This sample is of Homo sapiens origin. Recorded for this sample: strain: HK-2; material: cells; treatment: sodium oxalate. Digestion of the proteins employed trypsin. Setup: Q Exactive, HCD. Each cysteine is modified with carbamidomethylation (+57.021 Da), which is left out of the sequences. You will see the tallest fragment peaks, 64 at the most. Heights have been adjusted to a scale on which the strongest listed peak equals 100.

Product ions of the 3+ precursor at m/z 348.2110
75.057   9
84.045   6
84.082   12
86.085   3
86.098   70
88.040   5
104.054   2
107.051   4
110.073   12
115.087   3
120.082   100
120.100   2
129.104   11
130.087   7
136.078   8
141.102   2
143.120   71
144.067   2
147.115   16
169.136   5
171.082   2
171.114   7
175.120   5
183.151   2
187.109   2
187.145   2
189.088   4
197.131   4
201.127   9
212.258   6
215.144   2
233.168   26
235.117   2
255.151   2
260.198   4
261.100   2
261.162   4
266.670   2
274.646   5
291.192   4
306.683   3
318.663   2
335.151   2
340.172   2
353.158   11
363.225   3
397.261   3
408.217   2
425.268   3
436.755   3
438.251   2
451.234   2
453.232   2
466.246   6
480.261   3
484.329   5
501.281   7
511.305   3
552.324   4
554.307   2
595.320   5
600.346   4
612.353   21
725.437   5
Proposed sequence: GIFLTNHIK [firm, 99%]
Molecular formula: C49H79N13O12; Calculated mass: 1041.5971 Da; Precursor mass error: +13.5 ppm; Matched intensity: 74%; Cleavages seen: 7 of 8; From protein: Sulfhydryl oxidase 2 (QSOX2, Q6ZRP7); Organism: Homo sapiens; Observed mass: 1041.611 Da; Specificity: one end was not made by the enzyme; Residues whose order the peaks leave open: G1-I2
What each peak is:
84.082 → imm(K-NH3)
86.098 → imm(L/I)
110.073 → imm(H)
120.082 → imm(F)
129.104 → y(1)-H2O
130.087 → y(1)-NH3
143.120 → a(2)
147.115 → y(1)
171.114 → b(2)
233.168 → internal-IF-CO
260.198 → y(2)
261.162 → internal-IF
306.683 → y(5)^2+
335.151 → internal-TNH-H2O
353.158 → internal-TNH
363.225 → y(6)^2+
397.261 → y(3)
436.755 → y(7)^2+
466.246 → internal-LTNH
511.305 → y(4)
595.320 → y(5)-NH3
612.353 → y(5)
725.437 → y(6)